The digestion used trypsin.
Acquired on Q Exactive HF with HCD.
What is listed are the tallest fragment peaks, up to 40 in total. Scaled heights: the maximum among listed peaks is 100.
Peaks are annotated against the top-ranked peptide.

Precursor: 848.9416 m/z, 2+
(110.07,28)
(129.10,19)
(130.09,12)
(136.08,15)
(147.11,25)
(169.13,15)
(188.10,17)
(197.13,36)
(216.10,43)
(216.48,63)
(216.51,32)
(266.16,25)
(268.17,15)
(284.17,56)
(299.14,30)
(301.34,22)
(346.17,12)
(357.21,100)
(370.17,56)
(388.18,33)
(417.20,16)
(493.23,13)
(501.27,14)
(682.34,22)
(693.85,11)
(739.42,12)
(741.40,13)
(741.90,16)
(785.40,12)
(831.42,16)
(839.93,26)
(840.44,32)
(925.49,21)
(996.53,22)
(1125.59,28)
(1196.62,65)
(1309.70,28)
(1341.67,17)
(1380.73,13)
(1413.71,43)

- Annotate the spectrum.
  y1 147.11, y2 284.17, y6 739.42, y7 925.49, y8 996.53, y9 1125.59, y10 1196.62, y11 1309.70, y12 1380.73, y13^2 741.40, b2 216.10, b4 388.18, b5 501.27, b13 1413.71, y1-H2O 129.10, y1-NH3 130.09, y2-H2O 266.16, b3-H2O 299.14, b4-H2O 370.17, a2 188.10, p-H2O^2 839.93, p-NH3^2 840.44, int TAIA 357.21, Imm-H 110.07, y13^2 iso1 741.90

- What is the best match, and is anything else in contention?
  * NTTAIAEAWARLDHK, probability 99%

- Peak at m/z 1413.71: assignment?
  That's b13 at m/z 1413.71, in other words the first 13 residues (NTTAIAEAWARLD), charge 1+.

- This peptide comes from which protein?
  Tubulin alpha-1A chain (Tuba1a, P68369), residues 380 to 394 (shared; other genes: 6).